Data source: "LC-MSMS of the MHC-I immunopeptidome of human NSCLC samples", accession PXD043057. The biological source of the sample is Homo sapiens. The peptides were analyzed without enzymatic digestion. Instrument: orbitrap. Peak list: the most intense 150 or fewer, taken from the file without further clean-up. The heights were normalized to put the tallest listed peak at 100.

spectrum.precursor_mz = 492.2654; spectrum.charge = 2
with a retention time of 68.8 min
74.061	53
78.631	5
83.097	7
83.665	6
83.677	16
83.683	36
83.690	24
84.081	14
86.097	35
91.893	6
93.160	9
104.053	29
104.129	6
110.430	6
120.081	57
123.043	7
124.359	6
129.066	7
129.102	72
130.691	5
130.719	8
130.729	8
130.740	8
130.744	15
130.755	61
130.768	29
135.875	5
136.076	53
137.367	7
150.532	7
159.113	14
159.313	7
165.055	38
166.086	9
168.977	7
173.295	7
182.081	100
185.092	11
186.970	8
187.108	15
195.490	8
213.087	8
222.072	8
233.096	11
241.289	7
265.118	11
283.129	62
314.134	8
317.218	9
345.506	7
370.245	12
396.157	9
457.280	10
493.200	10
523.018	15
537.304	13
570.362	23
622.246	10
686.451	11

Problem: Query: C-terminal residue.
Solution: It is tyrosine (Y).

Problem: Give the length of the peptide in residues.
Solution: It contains 9 residues.

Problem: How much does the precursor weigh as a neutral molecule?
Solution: 982.516 Da, where the mass equals 2 times (m/z − 1.00728).

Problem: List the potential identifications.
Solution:
- GAKISIMTY [near certain, 99%]

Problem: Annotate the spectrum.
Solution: imm(T) (74.061), imm(K-NH3) (84.081), imm(L/I) (86.097), imm(M) (104.053), b(2) (129.066), imm(Y) (136.076), y(1) (182.081), y(2)-H2O (265.118), y(2) (283.129), b(4) (370.245), y(3)-H2O (396.157), b(5) (457.280), b(6) (570.362)

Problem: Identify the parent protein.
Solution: DNA dC->dU-editing enzyme APOBEC-3G (APOBEC3G, Q9HC16), residues 332 to 340.